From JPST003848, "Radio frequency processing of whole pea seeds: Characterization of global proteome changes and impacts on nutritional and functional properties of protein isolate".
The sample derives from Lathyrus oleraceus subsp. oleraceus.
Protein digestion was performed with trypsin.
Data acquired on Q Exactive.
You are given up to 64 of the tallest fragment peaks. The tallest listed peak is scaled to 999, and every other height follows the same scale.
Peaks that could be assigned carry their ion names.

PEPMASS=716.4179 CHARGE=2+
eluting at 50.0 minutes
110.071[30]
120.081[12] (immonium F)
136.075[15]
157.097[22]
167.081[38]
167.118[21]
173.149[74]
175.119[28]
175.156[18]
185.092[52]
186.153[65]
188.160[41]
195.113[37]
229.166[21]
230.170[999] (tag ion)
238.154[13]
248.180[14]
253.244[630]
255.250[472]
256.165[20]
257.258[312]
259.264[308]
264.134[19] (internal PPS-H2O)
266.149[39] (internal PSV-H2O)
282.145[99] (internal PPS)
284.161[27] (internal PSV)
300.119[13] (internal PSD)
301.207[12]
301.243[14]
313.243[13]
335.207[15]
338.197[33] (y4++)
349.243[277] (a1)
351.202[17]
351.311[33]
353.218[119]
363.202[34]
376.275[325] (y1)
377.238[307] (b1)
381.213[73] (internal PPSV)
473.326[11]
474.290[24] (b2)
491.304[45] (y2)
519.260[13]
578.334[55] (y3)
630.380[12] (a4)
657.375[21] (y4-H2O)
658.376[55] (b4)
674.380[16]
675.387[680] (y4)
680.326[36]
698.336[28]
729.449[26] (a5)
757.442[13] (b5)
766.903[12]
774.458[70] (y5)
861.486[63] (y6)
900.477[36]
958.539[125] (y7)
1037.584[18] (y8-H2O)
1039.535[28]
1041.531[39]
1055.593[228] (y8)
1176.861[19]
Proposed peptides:
  [TMT6plex]-FPPSVPSDK[TMT6plex] | 0.99
PTMs: a TMT 6/10/11-plex tag on the N-terminus and a TMT 6/10/11-plex tag on K9 | Chemical formula: C61[13C]8H108N12[15N]2O18 | Calculated mass: 1430.8175 Da | Error: +2.6 ppm | Intensity explained: 57% | Cleavages seen: 8 of 8